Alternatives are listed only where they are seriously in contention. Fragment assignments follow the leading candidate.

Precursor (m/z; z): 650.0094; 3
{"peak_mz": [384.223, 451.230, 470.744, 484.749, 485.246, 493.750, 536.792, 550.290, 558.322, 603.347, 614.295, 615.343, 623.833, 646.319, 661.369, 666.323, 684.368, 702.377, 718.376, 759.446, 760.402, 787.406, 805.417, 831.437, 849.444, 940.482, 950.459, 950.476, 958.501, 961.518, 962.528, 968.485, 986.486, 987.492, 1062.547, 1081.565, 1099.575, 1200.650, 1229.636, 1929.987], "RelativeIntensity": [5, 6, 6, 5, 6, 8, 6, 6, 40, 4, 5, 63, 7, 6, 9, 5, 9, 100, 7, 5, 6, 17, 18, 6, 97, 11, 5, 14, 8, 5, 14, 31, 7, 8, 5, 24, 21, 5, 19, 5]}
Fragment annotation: 558.322 is y6 | 615.343 is y7 +G | 702.377 is y8 +S | 849.444 is y9 +F | 962.528 is y10 +L | 986.486 is b9 | 493.750 is b9++ | 1099.575 is b10 +L | 550.290 is b10++ | 684.368 is y8-H2O | 831.437 is y9-H2O | 451.230 is b4-H2O | 661.369 is b6-H2O | 805.417 is b8-H2O | 968.485 is b9-H2O | 484.749 is b9-H2O++ | 1081.565 is b10-H2O | 958.501 is a9 | 485.246 is b9-H2O++ M+1 | 987.492 is b9 M+1
Peptide: EPNKPIGSYLFSGPTGVGK - very likely, 90%
Modifications: none; Formula: C89H138N22O27; Calculated mass: 1947.0102 Da; Error: -2.0 ppm; Matched intensity: 77%; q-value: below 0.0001; Source protein: ATP-dependent clp protease ATP-binding subunit ClpA (clpA, A0A0H3C9D6); Neutral mass: 1947.006 Da

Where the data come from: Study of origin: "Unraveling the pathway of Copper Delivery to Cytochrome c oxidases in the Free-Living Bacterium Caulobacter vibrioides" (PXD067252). The sample comes from Caulobacter vibrioides NA1000. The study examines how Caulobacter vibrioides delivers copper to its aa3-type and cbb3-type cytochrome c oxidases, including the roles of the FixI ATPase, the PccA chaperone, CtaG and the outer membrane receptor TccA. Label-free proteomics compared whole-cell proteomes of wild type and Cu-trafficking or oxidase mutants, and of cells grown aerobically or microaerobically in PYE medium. Sample details: strain: NA1000; material: whole cells. Digested with trypsin. Instrument for these spectra: timsTOF Pro.